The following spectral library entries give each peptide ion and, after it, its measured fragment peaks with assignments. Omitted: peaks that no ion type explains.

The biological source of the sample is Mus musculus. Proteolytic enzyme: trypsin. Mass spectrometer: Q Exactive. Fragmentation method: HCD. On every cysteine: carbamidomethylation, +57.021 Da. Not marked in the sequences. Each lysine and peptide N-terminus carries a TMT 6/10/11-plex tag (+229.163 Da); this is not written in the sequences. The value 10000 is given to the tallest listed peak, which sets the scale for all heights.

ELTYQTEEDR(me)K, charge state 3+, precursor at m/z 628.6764
101.072   984 Q immonium; 102.056   1095 E immonium; 136.076   6233 Y immonium; 230.170   9841 cleaved tag; 265.187   1251 y2-NH3 2+
273.700   10000 y2 2+; 292.129   881 int(YQ); 322.700   694 y3-NH3 2+; 331.216   5256 y3 2+; 359.213   6099 b1
376.276   1319 y1; 395.735   1551 y4 2+; 444.303   1131 a2; 472.298   3474 b2; 529.367   2431 y2-NH3
546.393   1917 y2; 555.334   1984 b3-H2O; 573.345   6062 b3; 622.674   757 precursor-H2O 3+; 644.392   1303 y3-NH3
661.420   634 y3; 706.868   1446 y9 2+; 718.398   1084 b4-H2O; 736.408   2012 b4; 763.406   1146 y10 2+
763.908   1443 y10 2+ iso1; 773.435   789 y4-NH3; 947.505   830 b6-H2O; 965.515   703 b6; 1003.530   760 y6-NH3
1020.552   658 y6; 1338.618   826 b9
Probability: 90%